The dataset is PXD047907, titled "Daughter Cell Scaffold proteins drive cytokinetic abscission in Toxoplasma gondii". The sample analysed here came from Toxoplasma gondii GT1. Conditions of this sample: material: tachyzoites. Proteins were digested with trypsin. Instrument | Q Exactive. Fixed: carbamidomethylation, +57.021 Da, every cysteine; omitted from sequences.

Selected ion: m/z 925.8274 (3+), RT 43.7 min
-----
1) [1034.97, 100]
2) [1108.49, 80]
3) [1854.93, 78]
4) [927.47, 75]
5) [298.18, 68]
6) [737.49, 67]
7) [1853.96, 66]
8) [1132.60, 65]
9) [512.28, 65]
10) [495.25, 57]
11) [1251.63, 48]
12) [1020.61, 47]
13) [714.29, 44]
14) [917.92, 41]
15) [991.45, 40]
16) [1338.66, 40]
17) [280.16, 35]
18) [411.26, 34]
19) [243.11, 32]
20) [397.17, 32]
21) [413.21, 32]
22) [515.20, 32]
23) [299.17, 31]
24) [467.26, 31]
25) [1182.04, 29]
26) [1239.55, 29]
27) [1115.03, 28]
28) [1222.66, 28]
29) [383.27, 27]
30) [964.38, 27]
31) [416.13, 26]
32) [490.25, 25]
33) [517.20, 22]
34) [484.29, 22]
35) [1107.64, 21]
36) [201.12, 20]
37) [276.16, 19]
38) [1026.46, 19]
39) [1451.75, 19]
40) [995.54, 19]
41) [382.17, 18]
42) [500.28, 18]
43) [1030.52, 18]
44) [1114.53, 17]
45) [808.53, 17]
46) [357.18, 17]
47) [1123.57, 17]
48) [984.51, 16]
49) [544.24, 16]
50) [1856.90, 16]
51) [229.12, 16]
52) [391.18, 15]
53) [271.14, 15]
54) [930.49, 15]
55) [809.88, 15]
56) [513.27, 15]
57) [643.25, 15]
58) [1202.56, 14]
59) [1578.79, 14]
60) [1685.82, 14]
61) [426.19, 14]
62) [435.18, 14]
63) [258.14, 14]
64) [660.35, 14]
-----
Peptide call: GLQNVPSLLPASFLSPSHAQAAVVDEK
How sure: 99%
Modified residues: none | Backbone bonds with an ion: 13 of 26 | Protein: Ubiquitin carboxyl-terminal hydrolase family 2 protein (TGGT1_289330, S7UQR8) | Position in protein: 1469-1495 | Taxon: Toxoplasma gondii | Neutral mass: 2774.460 Da
Fragment assignments:
y2	276.16
y3	391.18
y4	490.25
y6	660.35
y9	930.49
y12	1251.63
y13	1338.66
y14	1451.75
y16	1685.82
y18	1853.96
y18^2+	927.47
y22^2+	1132.60
b3	299.17
b4	413.21
b5	512.28
y2-H2O	258.14
b5-NH3	495.25
a5	484.29
internal AQA	271.14
internal PSL-H2O	280.16
internal PSL	298.18
internal PSLL	411.26